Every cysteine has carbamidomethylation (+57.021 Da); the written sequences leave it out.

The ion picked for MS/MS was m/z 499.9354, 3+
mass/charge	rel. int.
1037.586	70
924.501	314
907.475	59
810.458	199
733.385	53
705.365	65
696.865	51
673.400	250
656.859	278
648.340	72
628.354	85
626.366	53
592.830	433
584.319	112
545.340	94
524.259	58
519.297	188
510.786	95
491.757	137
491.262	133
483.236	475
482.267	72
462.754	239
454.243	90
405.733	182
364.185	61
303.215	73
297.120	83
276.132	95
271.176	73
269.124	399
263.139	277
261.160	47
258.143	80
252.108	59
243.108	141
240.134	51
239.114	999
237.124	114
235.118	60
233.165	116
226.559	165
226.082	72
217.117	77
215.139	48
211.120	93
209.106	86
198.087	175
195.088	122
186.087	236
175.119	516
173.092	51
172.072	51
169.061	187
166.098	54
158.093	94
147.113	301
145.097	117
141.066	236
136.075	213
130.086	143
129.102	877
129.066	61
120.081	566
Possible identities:
#1 ANGAFLNHQEIKR, 99%
Monoisotopic mass: 1496.7848 Da; Error: -0.3 ppm; Explained intensity: 46%; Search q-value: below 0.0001; From protein: ATPase component of uncharacterized ABC-type transporter (Ferpe_0005, H9U9H5); Protein positions: 386-398; Organism: Fervidobacterium pennivorans; Measured neutral mass: 1496.784 Da; Specificity: one end was not made by the enzyme
Explained peaks: y1+ = 175.119, y2+ = 303.215, y4+ = 545.340, y5+ = 673.400, y6+ = 810.458, y6++ = 405.733, y7+ = 924.501, y7++ = 462.754, y8+ = 1037.586, y8++ = 519.297, y9++ = 592.830, y10++ = 628.354, y11++ = 656.859, b2+ = 186.087, b3+ = 243.108, y7-NH3+ = 907.475, y7-NH3++ = 454.243, y8-NH3++ = 510.786, y9-NH3++ = 584.319, y11-NH3++ = 648.340, y12-NH3++ = 705.365, b2-NH3+ = 169.061, b3-NH3+ = 226.082, b4-NH3+ = 297.120, a2+ = 158.093, internal-GA = 129.066, internal-NG = 172.072, internal-FL-CO = 233.165, internal-NH = 252.108, internal-FL = 261.160, immonium F = 120.081

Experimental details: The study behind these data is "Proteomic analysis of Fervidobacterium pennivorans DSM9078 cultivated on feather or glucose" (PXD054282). In terms of species, the sample is from Fervidobacterium pennivorans DSM 9078. Sample details: strain: DSM 9078; genome: CP003260. The digest was prepared with trypsin. Instrument used: Orbitrap Exploris 480.